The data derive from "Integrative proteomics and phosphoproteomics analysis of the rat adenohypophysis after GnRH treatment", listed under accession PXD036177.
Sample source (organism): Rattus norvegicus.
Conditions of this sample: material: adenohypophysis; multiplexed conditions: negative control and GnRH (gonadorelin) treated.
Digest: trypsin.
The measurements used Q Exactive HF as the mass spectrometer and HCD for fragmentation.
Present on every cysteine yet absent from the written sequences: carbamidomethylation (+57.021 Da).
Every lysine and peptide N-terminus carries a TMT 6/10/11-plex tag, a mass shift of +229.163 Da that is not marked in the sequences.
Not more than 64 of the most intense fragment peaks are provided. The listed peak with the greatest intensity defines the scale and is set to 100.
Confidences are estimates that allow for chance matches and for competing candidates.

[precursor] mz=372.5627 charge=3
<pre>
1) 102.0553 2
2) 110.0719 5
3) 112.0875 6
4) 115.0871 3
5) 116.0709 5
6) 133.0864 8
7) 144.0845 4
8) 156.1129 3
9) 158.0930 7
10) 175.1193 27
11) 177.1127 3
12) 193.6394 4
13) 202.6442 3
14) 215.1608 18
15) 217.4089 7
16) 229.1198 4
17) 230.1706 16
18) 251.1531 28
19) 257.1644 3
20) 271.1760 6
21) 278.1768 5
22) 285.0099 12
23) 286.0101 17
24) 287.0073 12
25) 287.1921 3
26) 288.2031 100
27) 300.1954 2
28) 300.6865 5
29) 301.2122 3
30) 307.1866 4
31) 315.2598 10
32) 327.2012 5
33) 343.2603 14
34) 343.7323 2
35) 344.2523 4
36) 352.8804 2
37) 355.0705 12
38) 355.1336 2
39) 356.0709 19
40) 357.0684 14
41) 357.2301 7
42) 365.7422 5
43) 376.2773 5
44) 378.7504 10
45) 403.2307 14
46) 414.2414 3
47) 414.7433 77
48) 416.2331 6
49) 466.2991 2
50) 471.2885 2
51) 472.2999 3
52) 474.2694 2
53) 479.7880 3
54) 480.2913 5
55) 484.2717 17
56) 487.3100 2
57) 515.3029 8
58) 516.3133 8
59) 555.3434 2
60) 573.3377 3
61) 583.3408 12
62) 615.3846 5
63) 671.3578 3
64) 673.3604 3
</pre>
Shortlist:
* RDVLDLR (confidence 0.99)
Calculated monoisotopic mass: 1114.6661 Da | Precursor error: +0.1 ppm | Cleavages seen: 6 of 6 | From protein: Nuclear pore membrane glycoprotein 210 (Nup210, P11654) | Taxon: Rattus norvegicus | Precursor neutral mass: 1114.666 Da
Explained peaks: 175.1193 y(1)+, 288.2031 y(2)+, 403.2307 y(3)+, 516.3133 y(4)+, 615.3846 y(5)+, 193.6394 b(1)++, 251.1531 b(2)++, 300.6865 b(3)++, 357.2301 b(4)++, 414.7433 b(5)++, 471.2885 b(6)++, 158.0930 y(1)-NH3+, 271.1760 y(2)-NH3+, 484.2717 b(2)-NH3+, 583.3408 b(3)-NH3+, 229.1198 internal LD, 112.0875 imm(R-NH3), 230.1706 tag ion